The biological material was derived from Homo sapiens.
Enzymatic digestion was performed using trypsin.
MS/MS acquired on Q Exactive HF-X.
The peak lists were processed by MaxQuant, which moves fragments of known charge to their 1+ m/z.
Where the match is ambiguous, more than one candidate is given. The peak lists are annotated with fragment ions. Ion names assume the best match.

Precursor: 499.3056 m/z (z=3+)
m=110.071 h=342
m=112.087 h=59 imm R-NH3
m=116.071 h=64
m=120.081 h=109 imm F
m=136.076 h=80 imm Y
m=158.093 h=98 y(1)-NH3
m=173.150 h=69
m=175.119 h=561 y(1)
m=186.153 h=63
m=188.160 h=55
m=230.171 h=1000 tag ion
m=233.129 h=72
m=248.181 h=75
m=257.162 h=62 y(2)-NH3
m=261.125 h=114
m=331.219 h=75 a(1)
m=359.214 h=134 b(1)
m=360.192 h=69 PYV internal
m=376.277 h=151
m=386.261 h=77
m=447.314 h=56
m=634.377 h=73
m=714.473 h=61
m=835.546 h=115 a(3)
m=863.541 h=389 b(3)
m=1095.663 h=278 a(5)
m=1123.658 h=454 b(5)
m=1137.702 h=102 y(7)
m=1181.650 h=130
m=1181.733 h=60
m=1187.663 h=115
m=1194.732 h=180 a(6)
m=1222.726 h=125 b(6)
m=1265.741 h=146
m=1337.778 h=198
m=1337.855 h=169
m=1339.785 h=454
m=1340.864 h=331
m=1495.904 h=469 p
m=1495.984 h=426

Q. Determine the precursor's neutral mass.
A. In daltons, 1494.895, from (m/z − 1.00728) × 3.

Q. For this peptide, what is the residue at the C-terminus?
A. It is arginine (R).

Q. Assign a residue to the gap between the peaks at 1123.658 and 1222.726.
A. A gap of 99.068 fits valine (V), residue mass 99.068.

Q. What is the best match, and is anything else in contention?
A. [TMT6plex]-EFK[TMT6plex]PYVVR
Confidence: 98%

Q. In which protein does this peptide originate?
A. Protein DOP1A (DOP1A, Q5JWR5), residues 2347 to 2354.

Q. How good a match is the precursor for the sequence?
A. The theoretical m/z is 499.3061, which gives an error of -1.0 ppm.

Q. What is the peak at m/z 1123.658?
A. The signal at m/z 1123.658 corresponds to b(5), namely the first 5 residues (EFKPY), charge 1+.